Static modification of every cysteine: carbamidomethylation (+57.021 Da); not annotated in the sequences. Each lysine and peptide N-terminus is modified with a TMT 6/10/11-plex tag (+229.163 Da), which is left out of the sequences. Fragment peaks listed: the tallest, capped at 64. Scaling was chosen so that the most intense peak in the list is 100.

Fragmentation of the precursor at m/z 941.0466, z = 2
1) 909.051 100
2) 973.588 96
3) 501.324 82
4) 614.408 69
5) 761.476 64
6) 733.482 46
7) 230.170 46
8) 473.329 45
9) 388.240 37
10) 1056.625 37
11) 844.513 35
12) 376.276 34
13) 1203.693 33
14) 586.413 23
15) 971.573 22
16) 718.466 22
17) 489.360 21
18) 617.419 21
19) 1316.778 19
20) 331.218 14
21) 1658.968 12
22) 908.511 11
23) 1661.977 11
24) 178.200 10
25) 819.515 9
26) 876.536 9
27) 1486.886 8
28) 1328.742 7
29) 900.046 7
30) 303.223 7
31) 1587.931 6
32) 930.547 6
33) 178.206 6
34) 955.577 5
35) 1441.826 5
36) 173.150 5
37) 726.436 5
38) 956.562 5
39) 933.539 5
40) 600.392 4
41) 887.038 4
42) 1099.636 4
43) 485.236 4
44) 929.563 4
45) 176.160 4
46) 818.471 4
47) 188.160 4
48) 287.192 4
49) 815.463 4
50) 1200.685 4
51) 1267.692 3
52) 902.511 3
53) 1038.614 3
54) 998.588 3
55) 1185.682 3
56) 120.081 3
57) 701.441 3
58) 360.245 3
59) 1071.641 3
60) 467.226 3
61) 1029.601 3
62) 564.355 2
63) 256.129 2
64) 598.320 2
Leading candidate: TGIIFM[Oxidation]PGTTQLK
Certainty: secure
Chemical formula: C80[13C]8H147N17[15N]2O23S
Theoretical neutral mass: 1880.0847 Da
Precursor error: -3.2 ppm
Explained intensity: 87%
Backbone bonds with an ion: 12 of 12
Protein match: Acyl-coenzyme A synthetase ACSM1, mitochondrial (Acsm1, Q91VA0)
Protein positions: 130-142
Stretches of unproven order: none
Fragment matches: 376.276: y1, 489.360: y2, 617.419: y3, 718.466: y4, 819.515: y5, 876.536: y6, 973.588: y7, 1267.692: y9, 331.218: b1, 388.240: b2, 501.324: b3, 614.408: b4, 761.476: b5, 908.511: b6, 600.392: y3-17, 701.441: y4-17, 955.577: y7-18, 956.562: y7-17, 1056.625: y8-64, 1203.693: y9-64, 1316.778: y10-64, 1486.886: y12-64, 844.513: b6-64, 998.588: b8-64, 1099.636: b9-64, 1200.685: b10-64, 1328.742: b11-64, 1441.826: b12-64, 303.223: a1, 360.245: a2, 473.329: a3, 586.413: a4, 733.482: a5, 909.051: p-64^2+, 256.129: internal PGT, 485.236: internal PGTTQ, 598.320: internal PGTTQL, 120.081: immonium F, 230.170: cleaved tag

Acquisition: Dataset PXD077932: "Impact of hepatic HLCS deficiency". The biological material was derived from Mus musculus. Conditions of this sample: run type: fraction series; material: liver; genotype: Hlcs floxed; time: 24 h fasted; tmt mix: eGFP-injected control and iCre-injected Hlcs liver knockout; fraction: 12. The peptides come from proteins digested with trypsin. The peptide ions were fragmented by HCD; the mass spectrometer was Orbitrap Fusion Lumos.